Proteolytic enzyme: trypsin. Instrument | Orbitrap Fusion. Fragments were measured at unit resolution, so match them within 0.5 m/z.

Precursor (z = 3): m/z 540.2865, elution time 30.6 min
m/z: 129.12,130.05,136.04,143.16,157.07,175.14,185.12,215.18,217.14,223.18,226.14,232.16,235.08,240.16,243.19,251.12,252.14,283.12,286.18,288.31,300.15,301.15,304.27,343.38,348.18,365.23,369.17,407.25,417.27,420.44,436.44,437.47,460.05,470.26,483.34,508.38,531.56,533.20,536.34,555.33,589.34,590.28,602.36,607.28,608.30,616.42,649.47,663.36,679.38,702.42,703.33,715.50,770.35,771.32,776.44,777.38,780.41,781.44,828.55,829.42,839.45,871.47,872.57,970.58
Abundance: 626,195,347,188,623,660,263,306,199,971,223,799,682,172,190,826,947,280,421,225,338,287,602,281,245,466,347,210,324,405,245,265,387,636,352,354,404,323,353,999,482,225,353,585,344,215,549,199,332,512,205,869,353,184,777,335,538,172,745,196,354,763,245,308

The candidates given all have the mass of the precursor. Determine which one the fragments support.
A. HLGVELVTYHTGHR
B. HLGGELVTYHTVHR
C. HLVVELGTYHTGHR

A fits best.

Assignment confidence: very high
Marked peaks: imm Y = 136.04; y(1) = 175.14; y(3)++ = 185.12; a(2) = 223.18; b(2) = 251.12; y(3) = 369.17; b(4) = 407.25; y(7)++ = 436.44; y(4) = 470.26; b(5) = 536.34; y(5) = 607.28; b(6) = 649.47; y(6) = 770.35; y(6) 13C = 771.32; y(7) = 871.47; y(7) 13C = 872.57; y(8) = 970.58